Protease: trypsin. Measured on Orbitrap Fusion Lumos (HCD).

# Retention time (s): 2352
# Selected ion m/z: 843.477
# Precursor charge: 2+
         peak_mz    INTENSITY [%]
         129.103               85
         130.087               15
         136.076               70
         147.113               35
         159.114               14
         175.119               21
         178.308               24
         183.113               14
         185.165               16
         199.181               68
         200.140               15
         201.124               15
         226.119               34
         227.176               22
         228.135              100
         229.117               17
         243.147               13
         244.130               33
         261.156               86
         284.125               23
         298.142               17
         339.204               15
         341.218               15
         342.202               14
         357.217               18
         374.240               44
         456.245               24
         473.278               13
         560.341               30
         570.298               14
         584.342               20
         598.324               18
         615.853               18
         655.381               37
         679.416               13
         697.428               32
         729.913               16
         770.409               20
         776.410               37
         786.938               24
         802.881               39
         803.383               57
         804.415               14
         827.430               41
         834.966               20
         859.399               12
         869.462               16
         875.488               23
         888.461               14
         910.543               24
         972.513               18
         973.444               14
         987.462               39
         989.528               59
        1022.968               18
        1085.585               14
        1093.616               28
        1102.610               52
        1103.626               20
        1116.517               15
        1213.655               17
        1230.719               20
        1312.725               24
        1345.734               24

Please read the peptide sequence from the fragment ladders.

In neutral form, the 2+ precursor at m/z 843.477 has a mass of 1684.939 Da.

y ions read from the C-terminal end; the starting point is water plus a proton (19.018):
y1 147.113: +128.095 = K
y2 261.156: +114.043 = N
y3 374.240: +113.084 = L/I
y5 560.341: +186.101 = perhaps S + V (order unknown)
y7 776.410: +216.069 = perhaps D + T, or E + S (order unknown)
y8 875.488: +99.078 = V
y9 989.528: +114.040 = N
y10 1102.610: +113.082 = L/I
y11 1230.719: +128.109 = K
y12 1345.734: +115.015 = D
From the final y ion to the whole peptide (MH+): 340.21 = a stretch that the mass alone does not identify

b series (read from the N-terminus; start 1.007, a proton):
b2 228.135: +227.128 = perhaps A + R, or L/I + N, or Q + V (order unknown)
b3 341.218: +113.083 = L/I
b4 456.245: +115.027 = D
b5 584.342: +128.097 = K
b6 697.428: +113.086 = L/I
b8 910.543: +213.115 = perhaps G + R, or N + V (order unknown)
b ion 1213.655: +303.112 = a stretch that the mass alone does not identify
b ion 1312.725: +99.070 = V
Going from the last b ion to the whole peptide (MH+ minus water): 355.21 = a stretch that the mass alone does not identify

The complement of y 560.341 lies 87.04 from b 1213.655: S

Putting the steps together: {227.128}LDKLNV{216.069}SVLNK. This is not a full sequence. L is written for L/I.

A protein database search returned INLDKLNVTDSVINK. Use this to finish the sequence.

IN weighs 227.127, for the gap of 227.128.
TD weighs 216.075, for the gap of 216.069.
Peptide mass: 1684.936 Da (calculated).

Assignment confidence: 99%
What each peak is: b_2 at 228.135, y_2 at 261.156, y_1-H2O at 129.103, y_9 at 989.528, y_10 at 1102.610, y_3 at 374.240, y_7 at 776.410, y_1 at 147.113, y_2-NH3 at 244.130, b_6 at 697.428, y_5 at 560.341, y_14²⁺ at 786.938, b_8 at 910.543, b_12 at 1312.725, y_12 at 1345.734, b_4 at 456.245, y_8 at 875.488, b_5 at 584.342, precursor-NH3²⁺ at 834.966, y_11 at 1230.719, b_11-H2O²⁺ at 598.324, y_11²⁺ at 615.853, y_9-NH3 at 972.513, y_3-NH3 at 357.217, b_11 at 1213.655, LD internal at 229.117, y_13²⁺ at 729.913, b_3 at 341.218, a_2 at 200.140, VT internal at 201.124, y_1-NH3 at 130.087, VT-H2O internal at 183.113, y_10-NH3 at 1085.585, y_2-H2O at 243.147, b_6-H2O at 679.416